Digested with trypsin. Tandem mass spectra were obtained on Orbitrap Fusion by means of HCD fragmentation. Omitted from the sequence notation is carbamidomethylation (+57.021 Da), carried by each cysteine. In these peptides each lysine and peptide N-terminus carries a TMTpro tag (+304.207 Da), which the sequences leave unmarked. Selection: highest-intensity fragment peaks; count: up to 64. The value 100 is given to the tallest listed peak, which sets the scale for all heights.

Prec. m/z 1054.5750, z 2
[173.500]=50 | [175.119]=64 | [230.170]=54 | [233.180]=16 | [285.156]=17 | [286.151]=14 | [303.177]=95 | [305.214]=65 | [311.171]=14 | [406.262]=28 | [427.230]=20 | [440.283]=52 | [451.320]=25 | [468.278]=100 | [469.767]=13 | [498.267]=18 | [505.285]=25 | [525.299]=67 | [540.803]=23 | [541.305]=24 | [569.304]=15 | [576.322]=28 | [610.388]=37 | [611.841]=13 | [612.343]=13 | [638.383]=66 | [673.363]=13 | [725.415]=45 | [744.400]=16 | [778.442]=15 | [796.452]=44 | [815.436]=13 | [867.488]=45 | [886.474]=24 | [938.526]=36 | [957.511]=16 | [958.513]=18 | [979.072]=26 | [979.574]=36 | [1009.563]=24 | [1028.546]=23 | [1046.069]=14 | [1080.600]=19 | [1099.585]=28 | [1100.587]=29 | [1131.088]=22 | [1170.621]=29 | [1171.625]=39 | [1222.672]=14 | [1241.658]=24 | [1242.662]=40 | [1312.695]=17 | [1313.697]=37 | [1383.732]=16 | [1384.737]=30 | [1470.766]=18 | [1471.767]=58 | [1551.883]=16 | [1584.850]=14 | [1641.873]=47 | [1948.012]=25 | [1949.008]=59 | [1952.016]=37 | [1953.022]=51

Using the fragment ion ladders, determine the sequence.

For the precursor at m/z 1054.5750 in charge state 2+, the neutral mass is 2107.135 Da.

The y series goes from the C-terminus, and its starting value is water plus a proton (19.018):
y1 175.119: +156.101 = R
y2 303.177: +128.058 = Q
y? 673.363: +370.186 = a stretch of undetermined residues
y? 744.400: +71.037 = A
y? 815.436: +71.036 = A
y? 886.474: +71.038 = A
y? 957.511: +71.037 = A
y? 1028.546: +71.035 = A
y? 1099.585: +71.039 = A
y? 1170.621: +71.036 = A
y? 1241.658: +71.037 = A
y? 1312.695: +71.037 = A
y? 1383.732: +71.037 = A
y? 1470.766: +87.034 = S
What remains between the final y ion and the whole peptide (MH+)? 637.38 = a stretch of undetermined residues

From the N-terminus, the b series, with one proton (1.007) as its origin:
b1 468.278: +467.271 = Y with the terminal +304.21
b2 525.299: +57.021 = G
b3 638.383: +113.084 = L/I
b4 725.415: +87.032 = S
b5 796.452: +71.037 = A
b6 867.488: +71.036 = A
b7 938.526: +71.038 = A
b8 1009.563: +71.037 = A
b9 1080.600: +71.037 = A
b11 1222.672: +142.072 = maybe A + A

Sequence with mass gaps: YGLSAAAAAAAAAA<gap 370.186>QR. L = Leu or Ile.

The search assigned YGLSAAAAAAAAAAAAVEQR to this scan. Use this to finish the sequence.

- AAVE: calculated 370.185, observed 370.186
Peptide mass: 2107.135 Da (calculated).

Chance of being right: 99%
Peak assignments: 175.12 (y1); 285.16 (internal AAAA); 286.15 (y2-NH3); 303.18 (y2); 305.21 (whole tag); 440.28 (a1); 468.28 (b1); 525.30 (b2); 610.39 (a3); 638.38 (b3); 673.36 (y6); 725.42 (b4); 744.40 (y7); 778.44 (b5-H2O); 796.45 (b5); 815.44 (y8); 867.49 (b6); 886.47 (y9); 938.53 (b7); 957.51 (y10); 958.51 (y10 M+1); 1009.56 (b8); 1028.55 (y11); 1046.07 (parent-NH3++); 1080.60 (b9); 1099.59 (y12); 1100.59 (y12 M+1); 1170.62 (y13); 1171.63 (y13 M+1); 1222.67 (b11); 1241.66 (y14); 1312.70 (y15); 1383.73 (y16); 1470.77 (y17)